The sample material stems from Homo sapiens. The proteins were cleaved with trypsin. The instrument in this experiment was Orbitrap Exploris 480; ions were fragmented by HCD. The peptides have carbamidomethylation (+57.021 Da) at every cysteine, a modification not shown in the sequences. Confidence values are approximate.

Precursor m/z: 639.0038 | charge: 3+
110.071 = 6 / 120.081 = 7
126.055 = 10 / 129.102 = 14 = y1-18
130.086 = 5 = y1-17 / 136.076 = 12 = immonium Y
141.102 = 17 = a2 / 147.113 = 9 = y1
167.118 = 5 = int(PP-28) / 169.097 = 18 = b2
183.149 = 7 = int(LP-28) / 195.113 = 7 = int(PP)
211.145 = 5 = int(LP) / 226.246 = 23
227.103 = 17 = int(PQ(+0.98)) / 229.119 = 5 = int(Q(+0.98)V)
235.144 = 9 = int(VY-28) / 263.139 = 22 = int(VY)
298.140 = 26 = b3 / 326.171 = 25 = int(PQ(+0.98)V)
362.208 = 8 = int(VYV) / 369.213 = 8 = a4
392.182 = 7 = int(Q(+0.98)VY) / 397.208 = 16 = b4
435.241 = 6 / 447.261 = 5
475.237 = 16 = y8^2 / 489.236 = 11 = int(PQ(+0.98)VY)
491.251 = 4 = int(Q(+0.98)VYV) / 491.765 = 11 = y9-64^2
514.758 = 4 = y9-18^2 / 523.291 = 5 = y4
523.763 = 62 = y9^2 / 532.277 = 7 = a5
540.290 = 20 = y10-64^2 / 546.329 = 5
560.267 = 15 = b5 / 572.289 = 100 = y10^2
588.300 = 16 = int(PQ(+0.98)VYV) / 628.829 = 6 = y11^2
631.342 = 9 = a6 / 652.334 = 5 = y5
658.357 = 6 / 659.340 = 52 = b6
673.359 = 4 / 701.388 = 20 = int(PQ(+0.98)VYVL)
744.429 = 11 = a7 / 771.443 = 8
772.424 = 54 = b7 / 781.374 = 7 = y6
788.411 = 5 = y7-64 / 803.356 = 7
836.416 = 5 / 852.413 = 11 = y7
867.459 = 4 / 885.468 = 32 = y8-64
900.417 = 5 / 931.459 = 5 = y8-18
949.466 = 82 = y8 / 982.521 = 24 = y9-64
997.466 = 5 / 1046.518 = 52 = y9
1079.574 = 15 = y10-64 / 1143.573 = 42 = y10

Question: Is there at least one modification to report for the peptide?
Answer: Yes (deamidation on Q3 and oxidation on M14).

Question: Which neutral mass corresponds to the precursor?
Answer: Take the m/z, subtract 1.00728, multiply what remains by 3, and you get 1913.990 Da.

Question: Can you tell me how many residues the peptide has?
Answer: 17 amino acid residues.

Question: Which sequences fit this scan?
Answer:
- APQ(+0.98)VYVLPPPAEEM(+15.99)TKK	98%

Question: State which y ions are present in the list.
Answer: y1, y4, y5, y6, y7, y8, y9, y10 and y11.